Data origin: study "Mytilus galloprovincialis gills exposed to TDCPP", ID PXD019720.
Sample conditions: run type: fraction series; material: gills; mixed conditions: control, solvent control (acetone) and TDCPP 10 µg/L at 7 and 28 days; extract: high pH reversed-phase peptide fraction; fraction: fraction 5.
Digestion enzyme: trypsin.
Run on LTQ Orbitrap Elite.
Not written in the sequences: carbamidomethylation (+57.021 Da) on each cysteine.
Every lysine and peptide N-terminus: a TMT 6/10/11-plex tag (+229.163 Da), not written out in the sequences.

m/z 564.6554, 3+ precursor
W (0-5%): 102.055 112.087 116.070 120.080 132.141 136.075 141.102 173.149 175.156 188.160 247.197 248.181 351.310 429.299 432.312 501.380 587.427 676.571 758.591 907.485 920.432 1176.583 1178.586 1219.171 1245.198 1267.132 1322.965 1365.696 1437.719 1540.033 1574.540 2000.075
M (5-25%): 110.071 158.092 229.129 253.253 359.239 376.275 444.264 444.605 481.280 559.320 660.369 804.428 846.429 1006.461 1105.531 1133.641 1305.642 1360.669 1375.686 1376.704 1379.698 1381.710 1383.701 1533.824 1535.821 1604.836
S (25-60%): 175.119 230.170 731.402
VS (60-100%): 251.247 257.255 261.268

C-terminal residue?
Arginine, i.e. R.

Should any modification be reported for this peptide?
Modifications to report: none.

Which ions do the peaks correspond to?
175.119 y1, 359.239 y3, 559.320 y5, 660.369 y6, 731.402 y7, 846.429 y8, 1006.461 y9, 1105.531 y10, 587.427 b1, 481.280 b4++, 1133.641 b6, 158.092 y1-NH3, 229.129 y2-NH3, 102.055 immonium E, 112.087 immonium R-NH3, 230.170 cleaved tag

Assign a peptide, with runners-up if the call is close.
KVCDATAELAR
Confidence: near certain, 99%
Also possible: nothing close

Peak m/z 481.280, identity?
What appears at m/z 481.280 is b4++, namely the first 4 residues (KVCD), charge 2+.

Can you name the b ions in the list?
b1, b4 and b6.

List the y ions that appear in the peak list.
y1, y3, y5, y6, y7, y8, y9 and y10.

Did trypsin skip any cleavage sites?
1, on the C-terminal side of K1.